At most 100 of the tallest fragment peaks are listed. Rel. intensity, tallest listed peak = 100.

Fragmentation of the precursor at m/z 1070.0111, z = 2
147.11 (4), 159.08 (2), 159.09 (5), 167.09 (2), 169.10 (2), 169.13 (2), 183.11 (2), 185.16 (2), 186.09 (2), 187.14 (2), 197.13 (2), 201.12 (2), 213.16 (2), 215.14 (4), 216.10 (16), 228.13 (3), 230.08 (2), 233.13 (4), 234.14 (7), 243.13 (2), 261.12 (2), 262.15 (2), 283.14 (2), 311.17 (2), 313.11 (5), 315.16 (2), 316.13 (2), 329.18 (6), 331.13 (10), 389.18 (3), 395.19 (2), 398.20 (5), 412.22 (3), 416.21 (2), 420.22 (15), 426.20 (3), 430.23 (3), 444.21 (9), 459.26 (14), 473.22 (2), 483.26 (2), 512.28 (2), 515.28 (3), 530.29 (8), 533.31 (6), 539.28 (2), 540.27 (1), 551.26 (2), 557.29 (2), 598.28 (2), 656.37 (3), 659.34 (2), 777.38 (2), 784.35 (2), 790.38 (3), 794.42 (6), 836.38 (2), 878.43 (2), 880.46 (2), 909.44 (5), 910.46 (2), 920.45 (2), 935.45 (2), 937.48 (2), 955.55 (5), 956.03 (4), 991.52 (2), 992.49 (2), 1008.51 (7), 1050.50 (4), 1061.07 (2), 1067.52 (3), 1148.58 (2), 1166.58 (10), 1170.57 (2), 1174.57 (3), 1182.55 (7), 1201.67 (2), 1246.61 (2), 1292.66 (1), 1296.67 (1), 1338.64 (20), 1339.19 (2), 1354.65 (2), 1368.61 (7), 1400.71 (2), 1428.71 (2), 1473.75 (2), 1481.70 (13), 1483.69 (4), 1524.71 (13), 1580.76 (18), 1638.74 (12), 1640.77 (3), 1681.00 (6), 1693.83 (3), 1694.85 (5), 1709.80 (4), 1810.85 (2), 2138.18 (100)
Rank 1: TNLTANWD[Carbamidomethyl]GTVDNFIWSK (75%)
Neutral mass: 2138.008 Da
Ions assigned: 147.11 (y1), 159.09 (W immonium), 216.10 (b2), 234.14 (y2), 311.17 (b3-H2O), 313.11 (int(D[Carbamidomethyl]GT-H2O)), 329.18 (b3), 331.13 (int(D[Carbamidomethyl]GT)), 412.22 (b4-H2O), 420.22 (y3), 430.23 (b4), 473.22 (int(TANW)), 483.26 (b5-H2O), 533.31 (y4), 598.28 (b6-NH3), 777.38 (y6-NH3), 784.35 (b7-NH3), 794.42 (y6), 909.44 (y7), 1008.51 (y8), 1148.58 (y10-H2O), 1166.58 (y10), 1338.64 (y11), 1524.71 (y12), 1638.74 (y13), 1709.80 (y14), 1810.85 (y15)

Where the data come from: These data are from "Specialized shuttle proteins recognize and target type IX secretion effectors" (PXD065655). The sample originates from Flavobacterium johnsoniae. Sample details: strain: CJ1827 (streptomycin-resistant derivative of ATCC 17061); material: cell lysate; medium: Casitone Yeast Extract (CYE); extract: anti-GFP co-immunoprecipitation after DSSO cross-linking. Proteins were subjected to digestion with trypsin. The spectra were recorded on Q Exactive Plus. The peak lists were processed by MaxQuant, which moves fragments of known charge to their 1+ m/z.